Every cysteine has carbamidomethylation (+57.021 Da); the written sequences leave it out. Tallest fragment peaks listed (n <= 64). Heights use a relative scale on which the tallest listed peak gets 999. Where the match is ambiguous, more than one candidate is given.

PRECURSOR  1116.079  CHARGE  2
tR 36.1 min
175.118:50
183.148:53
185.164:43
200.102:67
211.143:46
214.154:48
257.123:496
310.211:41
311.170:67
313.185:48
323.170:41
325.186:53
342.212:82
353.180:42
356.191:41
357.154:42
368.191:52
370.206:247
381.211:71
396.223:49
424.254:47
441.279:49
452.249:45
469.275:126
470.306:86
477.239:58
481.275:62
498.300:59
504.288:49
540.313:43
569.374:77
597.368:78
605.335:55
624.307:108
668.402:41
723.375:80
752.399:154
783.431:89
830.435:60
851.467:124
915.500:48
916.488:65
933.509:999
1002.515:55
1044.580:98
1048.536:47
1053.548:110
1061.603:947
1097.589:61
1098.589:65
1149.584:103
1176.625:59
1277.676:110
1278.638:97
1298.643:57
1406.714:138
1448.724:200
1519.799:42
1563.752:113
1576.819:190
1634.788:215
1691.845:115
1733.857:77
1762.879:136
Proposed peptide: KGAQLVADGLETDPIVFTSNR 99%
Molecular formula: C97H159N27O33 | Calculated monoisotopic mass: 2230.1594 Da | Taxon: Flavobacterium johnsoniae | Measured neutral mass: 2230.143 Da | Specificity: one end was not made by the enzyme | Order taken from the database: K1-L5, G9-E11, P14-I15, T18-N20
Interpreted peaks:
175.118 y1
257.123 int(GAQ)
310.211 int(PIV)
313.185 int(AQL)
368.191 b4-NH3
370.206 int(GAQL)
470.306 a5
477.239 y4
481.275 b5-NH3
498.300 b5
569.374 a6
597.368 b6
624.307 y5
668.402 b7
723.375 y6
783.431 b8
915.500 y8-H2O
916.488 y8-NH3
933.509 y8
1048.536 y9
1149.584 y10
1298.643 b13
1448.724 y13
1563.752 y14
1634.788 y15
1733.857 y16

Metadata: The biological material was derived from Flavobacterium johnsoniae UW101. Sample details: strain: UW101; material: soluble fraction; extract: SDS-PAGE gel bands, trypsin digest. Protease: trypsin. MS/MS acquired on Orbitrap Fusion Lumos.